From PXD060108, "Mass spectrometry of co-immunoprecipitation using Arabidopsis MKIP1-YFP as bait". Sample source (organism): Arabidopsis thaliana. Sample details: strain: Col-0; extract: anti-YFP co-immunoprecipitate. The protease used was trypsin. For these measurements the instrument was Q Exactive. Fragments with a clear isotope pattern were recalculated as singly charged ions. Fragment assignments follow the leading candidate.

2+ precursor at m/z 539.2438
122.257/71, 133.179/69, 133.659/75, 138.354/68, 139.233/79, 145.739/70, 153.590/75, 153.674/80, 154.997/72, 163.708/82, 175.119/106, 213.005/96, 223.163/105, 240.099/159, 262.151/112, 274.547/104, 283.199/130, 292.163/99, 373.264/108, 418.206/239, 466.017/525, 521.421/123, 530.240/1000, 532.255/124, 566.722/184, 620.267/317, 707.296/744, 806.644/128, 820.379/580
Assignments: {"175.119": "y1+ +R", "418.206": "y4+ +GGE", "620.267": "y6+ +SD", "707.296": "y7+ +S", "820.379": "y8+ +L", "240.099": "b2-H2O+", "530.240": "p-H2O++"}
Candidate: QELSSDGGER (0.99)
PTMs: none; Intensity explained: 55%; Measured neutral mass: 1076.473 Da; Residues whose order the peaks leave open: Q1-E2, S5-D6, G7-E9